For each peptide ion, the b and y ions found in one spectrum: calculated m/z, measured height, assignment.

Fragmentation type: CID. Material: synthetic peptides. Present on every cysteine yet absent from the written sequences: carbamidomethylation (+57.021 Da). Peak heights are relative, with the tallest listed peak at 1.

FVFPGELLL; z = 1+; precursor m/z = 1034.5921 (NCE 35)
-----
mz:544.334 h:0.03 label:y5
mz:641.387 h:1.00 label:y6
mz:677.329 h:0.07 label:b6
mz:788.455 h:0.62 label:y7
mz:790.413 h:0.40 label:b7
mz:903.497 h:0.86 label:b8
-----

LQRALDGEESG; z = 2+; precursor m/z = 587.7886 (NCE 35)
-----
mz:242.150 h:0.05 label:b2
mz:292.114 h:0.06 label:y3
mz:398.251 h:0.12 label:b3
mz:421.157 h:0.02 label:y4
mz:442.235 h:0.13 label:b8^2+
mz:467.217 h:0.02 label:y9^2+
mz:469.288 h:0.08 label:b4
mz:478.178 h:0.18 label:y5
mz:506.757 h:0.89 label:b9^2+
mz:531.247 h:0.08 label:y10^2+
mz:550.273 h:1.00 label:b10^2+
mz:582.372 h:0.16 label:b5
mz:697.399 h:0.34 label:b6
mz:706.289 h:0.04 label:y7
mz:754.421 h:0.04 label:b7
mz:777.326 h:0.07 label:y8
mz:883.463 h:0.32 label:b8
mz:933.427 h:0.10 label:y9
mz:1012.506 h:0.26 label:b9
-----

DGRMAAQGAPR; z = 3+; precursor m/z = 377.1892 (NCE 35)
-----
mz:175.119 h:0.03 label:y1
mz:200.619 h:0.04 label:y4^2+
mz:264.648 h:0.26 label:y5^2+
mz:266.121 h:0.04 label:b5^2+
mz:272.172 h:0.16 label:y2
mz:300.167 h:0.08 label:y6^2+
mz:301.639 h:0.27 label:b6^2+
mz:329.157 h:0.01 label:b3
mz:343.209 h:0.10 label:y3
mz:365.669 h:0.76 label:b7^2+
mz:394.179 h:0.06 label:b8^2+
mz:400.230 h:1.00 label:y4
mz:401.205 h:0.20 label:y8^2+
mz:429.698 h:0.08 label:b9^2+
mz:460.197 h:0.02 label:b4
mz:479.256 h:0.01 label:y9^2+
mz:528.289 h:0.11 label:y5
mz:531.234 h:0.11 label:b5
mz:599.326 h:0.02 label:y6
mz:602.271 h:0.25 label:b6
mz:730.330 h:0.01 label:b7
-----

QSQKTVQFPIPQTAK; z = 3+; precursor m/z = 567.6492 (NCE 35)
-----
mz:216.098 h:0.02 label:b2
mz:272.658 h:0.03 label:y5^2+
mz:319.198 h:0.04 label:y3
mz:329.200 h:0.04 label:y6^2+
mz:336.687 h:0.02 label:b6^2+
mz:344.156 h:0.04 label:b3
mz:377.727 h:0.40 label:y7^2+
mz:400.717 h:0.05 label:b7^2+
mz:447.256 h:0.08 label:y4
mz:451.261 h:0.38 label:y8^2+
mz:472.251 h:0.03 label:b4
mz:474.251 h:0.23 label:b8^2+
mz:515.290 h:0.10 label:y9^2+
mz:522.777 h:0.06 label:b9^2+
mz:544.309 h:0.56 label:y5
mz:573.299 h:0.01 label:b5
mz:579.319 h:0.05 label:b10^2+
mz:615.348 h:0.03 label:y11^2+
mz:627.846 h:0.03 label:b11^2+
mz:657.393 h:0.08 label:y6
mz:672.367 h:0.06 label:b6
mz:679.396 h:0.05 label:y12^2+
mz:691.875 h:0.02 label:b12^2+
mz:742.399 h:0.02 label:b13^2+
mz:743.425 h:0.10 label:y13^2+
mz:754.446 h:1.00 label:y7
mz:777.917 h:0.06 label:b14^2+
mz:786.941 h:0.05 label:y14^2+
mz:800.426 h:0.08 label:b7
mz:901.514 h:0.17 label:y8
mz:947.495 h:0.07 label:b8
-----